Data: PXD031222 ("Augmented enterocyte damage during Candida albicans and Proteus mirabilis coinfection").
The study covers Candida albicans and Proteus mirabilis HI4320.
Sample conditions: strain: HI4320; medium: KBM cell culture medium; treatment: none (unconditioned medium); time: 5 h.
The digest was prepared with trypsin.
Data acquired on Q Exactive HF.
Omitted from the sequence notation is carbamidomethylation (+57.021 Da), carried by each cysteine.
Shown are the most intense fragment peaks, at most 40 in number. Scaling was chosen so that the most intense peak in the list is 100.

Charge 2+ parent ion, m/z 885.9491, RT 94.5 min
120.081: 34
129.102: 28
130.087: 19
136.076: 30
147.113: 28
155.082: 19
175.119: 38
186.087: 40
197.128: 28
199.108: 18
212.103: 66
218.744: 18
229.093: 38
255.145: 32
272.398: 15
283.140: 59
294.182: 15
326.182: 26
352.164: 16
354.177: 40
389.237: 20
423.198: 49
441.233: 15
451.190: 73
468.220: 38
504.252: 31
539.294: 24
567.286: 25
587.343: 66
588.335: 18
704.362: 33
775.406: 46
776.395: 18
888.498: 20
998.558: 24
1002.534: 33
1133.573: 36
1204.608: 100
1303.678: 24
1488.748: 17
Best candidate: PGGAANVAMNIASLGANSR (prob. 0.99)
PTMs: none
Monoisotopic mass: 1769.8843 Da
Precursor mass error: -0.3 ppm
Share of listed intensity explained: 62%
Backbone bonds with an ion: 13 of 18
Protein's organism: Proteus mirabilis
Observed mass: 1769.884 Da
Order not fixed by the main ion series: P1-G2, S13-L14, G15-S18
Annotation:
120.081: 34 (none)
129.102: 28 (none)
130.087: 19 (none)
136.076: 30 (none)
147.113: 28 (none)
155.082: 19 (b2+)
175.119: 38 (y1+)
186.087: 40 (int AN)
197.128: 28 (none)
199.108: 18 (none)
212.103: 66 (b3+)
218.744: 18 (none)
229.093: 38 (none)
255.145: 32 (a4+)
272.398: 15 (none)
283.140: 59 (b4+)
294.182: 15 (none)
326.182: 26 (a5+)
352.164: 16 (none)
354.177: 40 (b5+)
389.237: 20 (none)
423.198: 49 (none)
441.233: 15 (none)
451.190: 73 (b6-NH3+)
468.220: 38 (b6+)
504.252: 31 (y5+)
539.294: 24 (a7+)
567.286: 25 (b7+)
587.343: 66 (none)
588.335: 18 (none)
704.362: 33 (y7+)
775.406: 46 (y8+)
776.395: 18 (none)
888.498: 20 (y9+)
998.558: 24 (none)
1002.534: 33 (y10+)
1133.573: 36 (y11+)
1204.608: 100 (y12+)
1303.678: 24 (y13+)
1488.748: 17 (y15+)